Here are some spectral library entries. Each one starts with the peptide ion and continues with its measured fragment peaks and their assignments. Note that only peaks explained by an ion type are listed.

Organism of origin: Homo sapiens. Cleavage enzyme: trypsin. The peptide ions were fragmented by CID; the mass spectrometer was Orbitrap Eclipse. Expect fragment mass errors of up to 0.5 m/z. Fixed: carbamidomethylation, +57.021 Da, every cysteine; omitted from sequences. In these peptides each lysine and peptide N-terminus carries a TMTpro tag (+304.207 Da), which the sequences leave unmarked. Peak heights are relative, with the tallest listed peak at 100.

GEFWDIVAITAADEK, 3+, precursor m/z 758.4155
{451.31, 41} [y1]
{452.32, 6} [y1 13C]
{576.48, 17} [b7 2+]
{580.45, 23} [y2]
{581.42, 3} [y2 13C]
{677.43, 10} [y3-H2O]
{695.42, 33} [y3]
{696.56, 10} [y3 13C]
{710.02, 31} [b10-H2O 2+]
{718.77, 33} [b10 2+]
{745.53, 100} [b11-H2O 2+]
{766.42, 14} [y4]
{767.46, 4} [y4 13C]
{790.07, 51} [b12 2+]
{837.51, 12} [y5]
{838.38, 5} [y5 13C]
{911.79, 13} [b14 2+]
{938.51, 10} [y6]
{1052.55, 5} [b6]
{1151.64, 5} [b7]
{1222.66, 5} [b8]
{1335.76, 9} [b9]
{1336.73, 4} [b9 13C]
Reliability: 99%

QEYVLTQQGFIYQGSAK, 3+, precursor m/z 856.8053
{451.30, 65} [y1]
{452.28, 15} [y1 13C]
{479.40, 9} [y6 2+]
{522.38, 31} [y2]
{523.34, 9} [y2 13C]
{583.77, 7} [b7 2+]
{609.35, 32} [y3]
{666.44, 58} [y4]
{667.43, 9} [y4 13C]
{676.48, 46} [b9 2+]
{725.43, 10} [b3]
{749.77, 60} [b10 2+]
{794.46, 27} [y5]
{795.49, 10} [y5 13C]
{806.60, 79} [b11 2+]
{816.51, 13} [y12 2+]
{824.54, 37} [b4]
{825.51, 8} [b4 13C]
{888.09, 38} [b12 2+]
{909.57, 12} [a5]
{937.54, 30} [b5]
{938.51, 8} [b5 13C]
{939.56, 11} [y6-H2O]
{952.06, 21} [b13 2+]
{957.55, 45} [y6]
{958.60, 12} [y6 13C]
{980.67, 100} [b14 2+]
{1020.58, 8} [b6-H2O]
{1038.58, 17} [b6]
{1050.69, 62} [b16-H2O 2+]
{1070.65, 16} [y7]
{1166.66, 11} [b7]
{1294.66, 22} [b8]
{1295.64, 7} [b8 13C]
{1498.80, 10} [b10]
{1611.91, 17} [b11]
{1612.95, 9} [b11 13C]
Reliability: 99%

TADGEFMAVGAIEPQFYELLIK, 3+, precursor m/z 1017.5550
{451.33, 67} [y1]
{452.32, 15} [y1 13C]
{564.46, 100} [y2]
{565.40, 26} [y2 13C]
{614.04, 46} [b9 2+]
{677.75, 74} [b11 2+]
{728.22, 62} [y9 2+]
{734.65, 56} [b12 2+]
{778.37, 22} [b5]
{779.43, 14} [b5 13C]
{790.53, 12} [y4]
{791.60, 8} [y4 13C]
{792.73, 23} [y10 2+]
{799.14, 13} [b13 2+]
{849.11, 9} [y11 2+]
{907.51, 18} [b6-H2O]
{919.70, 9} [y5]
{925.52, 18} [b6]
{926.51, 10} [b6 13C]
{985.35, 15} [b16 2+]
{1056.51, 10} [b7]
{1066.71, 6} [b17 2+]
{1082.66, 7} [y6]
{1127.58, 20} [b8]
{1128.67, 16} [b8 13C]
{1188.07, 21} [b19 2+]
{1226.66, 38} [b9]
{1244.03, 11} [b20 2+]
{1301.15, 48} [b21 2+]
{1354.73, 13} [b11]
{1454.89, 59} [y9]
{1467.81, 40} [b12]
{1583.90, 27} [y10]
{1596.83, 38} [b13]
Reliability: 99%

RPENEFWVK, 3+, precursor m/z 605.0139
{451.40, 100} [y1]
{452.35, 8} [y1 13C]
{465.79, 71} [b5 2+]
{539.29, 30} [b6 2+]
{550.44, 54} [y2]
{551.53, 9} [y2 13C]
{632.47, 67} [b7 2+]
{682.05, 59} [b8 2+]
{736.47, 20} [y3]
{883.51, 20} [y4]
{884.61, 9} [y4 13C]
{1077.64, 13} [b6]
{1362.75, 12} [b8]
Reliability: 98%